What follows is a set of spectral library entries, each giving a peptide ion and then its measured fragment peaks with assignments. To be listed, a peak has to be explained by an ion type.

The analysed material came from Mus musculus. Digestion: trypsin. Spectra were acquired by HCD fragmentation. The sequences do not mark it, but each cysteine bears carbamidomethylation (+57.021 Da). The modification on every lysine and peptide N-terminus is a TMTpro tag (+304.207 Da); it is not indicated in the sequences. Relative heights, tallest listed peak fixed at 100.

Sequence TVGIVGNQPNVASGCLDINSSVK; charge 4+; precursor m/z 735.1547
172.0716(8) = int(GN)
202.0822(6) = int(NS)
212.1030(26) = int(PN)
243.1087(5) = int(NQ)
271.1399(6) = int(VGN)
300.1301(6) = int(GNQ)
311.1714(17) = int(PNV)
382.2082(9) = int(PNVA)
389.1490(6) = int(CLD)
399.1985(5) = int(VGNQ)
406.2623(11) = b1
451.3203(100) = y1
505.3311(12) = b2
550.3890(48) = y2
562.3522(41) = b3
637.4205(37) = y3
647.4413(14) = a4
675.4362(99) = b4
724.4526(37) = y4
774.5048(59) = b5
820.4858(6) = y5-H2O
821.4686(12) = y5-NH3
831.5261(24) = b6
838.4958(43) = y5
932.9915(9) = y15^2
945.5686(21) = b7
951.5799(8) = y6
1066.6057(8) = y7
1073.6273(57) = b8
Match confidence: near certain

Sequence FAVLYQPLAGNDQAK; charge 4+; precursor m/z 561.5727
136.0756(92) = imm Y
183.1491(16) = int(PL-CO)
211.1439(13) = int(PL)
244.0927(4) = int(DQ)
249.1594(5) = int(LY-CO)
277.1548(3) = int(LY)
282.1809(9) = int(PLA)
287.0986(3) = int(GND)
292.1290(17) = int(YQ)
305.2137(4) = cleaved tag
339.2028(4) = int(QPL)
358.1350(9) = int(NDQ)
451.3204(64) = y1
452.2834(8) = b1
453.2461(3) = int(PLAGN)
522.3577(54) = y2
523.3213(28) = b2
568.2725(12) = int(PLAGND)
594.3919(6) = a3
600.8330(5) = y9-NH3^2
609.3441(25) = y9^2
622.3886(78) = b3
633.3890(11) = y3-NH3
650.4164(9) = y3
735.4725(100) = b4
765.4438(6) = y4
879.4885(4) = y5
898.5355(18) = b5
936.5071(9) = y6
1007.5438(6) = y7
1026.5938(17) = b6
Match confidence: near certain